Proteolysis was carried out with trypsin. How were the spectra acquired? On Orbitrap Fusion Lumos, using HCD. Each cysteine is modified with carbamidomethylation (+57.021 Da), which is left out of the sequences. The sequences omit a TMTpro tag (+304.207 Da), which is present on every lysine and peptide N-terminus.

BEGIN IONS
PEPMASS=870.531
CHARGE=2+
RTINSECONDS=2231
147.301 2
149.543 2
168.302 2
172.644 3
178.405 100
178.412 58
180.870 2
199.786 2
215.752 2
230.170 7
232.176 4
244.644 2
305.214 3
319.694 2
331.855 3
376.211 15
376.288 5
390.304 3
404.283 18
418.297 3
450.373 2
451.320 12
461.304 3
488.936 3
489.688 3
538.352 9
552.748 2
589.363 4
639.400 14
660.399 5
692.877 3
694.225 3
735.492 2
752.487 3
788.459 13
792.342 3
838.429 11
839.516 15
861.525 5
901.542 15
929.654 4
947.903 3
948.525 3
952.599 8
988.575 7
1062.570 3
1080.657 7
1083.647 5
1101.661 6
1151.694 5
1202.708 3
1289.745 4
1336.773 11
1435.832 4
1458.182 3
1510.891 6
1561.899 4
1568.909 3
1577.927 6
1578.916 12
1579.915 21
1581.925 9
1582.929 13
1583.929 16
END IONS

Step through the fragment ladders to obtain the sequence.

The precursor, m/z 870.531 with charge state 2+, has neutral mass 1739.047 Da.

y series from the C-terminal end, starting value H2O + H+ (19.018):
y1 451.320: +432.302 = K(+304.21)
y2 538.352: +87.032 = S
y3 639.400: +101.048 = T
y4 752.487: +113.087 = L/I
y5 839.516: +87.029 = S
y6 952.599: +113.083 = L/I
y(n) 1080.657: +128.058 = perhaps Q, or A + G (order unknown)
y(n) 1151.694: +71.037 = A
y(n) 1336.773: +185.079 = perhaps A + N, or G + Q (order unknown)
Step from the last y ion to MH+: 403.28 = V with the terminal +304.21

From the N-terminus, the b series, with one proton (1.007) as its origin:
b1 404.283: +403.276 = V with the terminal +304.21
b2 461.304: +57.021 = G
b3 589.363: +128.059 = Q
b4 660.399: +71.036 = A
b(n) 788.459: +128.060 = perhaps Q, or A + G (order unknown)
b(n) 901.542: +113.083 = L/I
b(n) 988.575: +87.033 = S
b(n) 1101.661: +113.086 = L/I
b(n) 1202.708: +101.047 = T
b(n) 1289.745: +87.037 = S
From the last b ion up to MH+ less water: 432.30 = K(+304.21)

Partial sequence: VGQA[gap 128.060]LSLTSK. Any L could be I.

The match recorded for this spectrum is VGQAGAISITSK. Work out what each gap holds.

GA accounts for the 128.060 gap (calc. 128.059).
Calculated mass 1739.044 Da; observed 1739.047 Da.

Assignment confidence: confident
Ions assigned: 305.214 tag ion | 376.288 a1+ | 404.283 b1+ | 451.320 y1+ | 461.304 b2+ | 538.352 y2+ | 589.363 b3+ | 639.400 y3+ | 660.399 b4+ | 752.487 y4+ | 788.459 b6+ | 839.516 y5+ | 861.525 precursor-H2O++ | 901.542 b7+ | 952.599 y6+ | 988.575 b8+ | 1080.657 y8+ | 1083.647 b9-H2O+ | 1101.661 b9+ | 1151.694 y9+ | 1202.708 b10+ | 1289.745 b11+ | 1336.773 y11+